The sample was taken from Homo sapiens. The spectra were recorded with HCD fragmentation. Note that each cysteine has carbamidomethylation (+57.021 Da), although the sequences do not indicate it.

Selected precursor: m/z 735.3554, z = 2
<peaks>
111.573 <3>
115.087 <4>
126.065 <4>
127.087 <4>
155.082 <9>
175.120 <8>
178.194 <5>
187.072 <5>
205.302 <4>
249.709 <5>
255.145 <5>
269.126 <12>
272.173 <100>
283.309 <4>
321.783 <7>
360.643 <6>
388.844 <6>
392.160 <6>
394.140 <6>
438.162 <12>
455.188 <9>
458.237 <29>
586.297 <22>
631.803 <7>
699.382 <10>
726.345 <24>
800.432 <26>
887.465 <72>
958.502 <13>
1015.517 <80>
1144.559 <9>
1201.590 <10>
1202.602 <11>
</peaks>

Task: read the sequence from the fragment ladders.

Precursor: m/z 735.3554; charge: 2+; neutral mass: 1468.696 Da.

Start at 19.018 (water plus a proton) and follow the y series from the C-terminus:
y1 175.120: +156.102 = R
y2 272.173: +97.053 = P
y 458.237: +186.064 = a gap that may be W, or A + D, or E + G (this step gives no order)
y 586.297: +128.060 = Q
y 699.382: +113.085 = L/I
y 800.432: +101.050 = T
y 887.465: +87.033 = S
y 958.502: +71.037 = A
y 1015.517: +57.015 = G
y 1144.559: +129.042 = E
y 1201.590: +57.031 = G
Gap between the last y ion and the whole peptide (MH+): 268.11 = a gap that may be H + M (this step gives no order)

b ions, from the N-terminus, starting at a proton (1.007):
b2 155.082: +154.075 = a gap that may be G + P (this step gives no order)
b3 269.126: +114.044 = N
b 455.188: +186.062 = a gap that may be W, or A + D, or E + G (this step gives no order)

Partial sequence: <154.075>NGEGASTLQ<186.064>PR. Each L may be isoleucine.

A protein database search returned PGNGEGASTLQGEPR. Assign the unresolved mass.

The gap of 154.075 is PG, calculated 154.074.
The gap of 186.064 is GE, calculated 186.064.
Total: 1468.691 Da calculated, 1468.696 Da from the precursor.

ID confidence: 99%
Ion assignments:
ion	m/z
y1 +R	175.120
y2 +P	272.173
y4 +GE	458.237
y5 +Q	586.297
y6 +L	699.382
y7 +T	800.432
y8 +S	887.465
y9 +A	958.502
y10 +G	1015.517
y11 +E	1144.559
y12 +G	1201.590
b2 +PG	155.082
b3 +N	269.126
b5 +GE	455.188
y2-NH3	255.145
b5-NH3	438.162
a2	127.087
precursor-H2O(2+)	726.345
internal-GE	187.072
y12 iso1	1202.602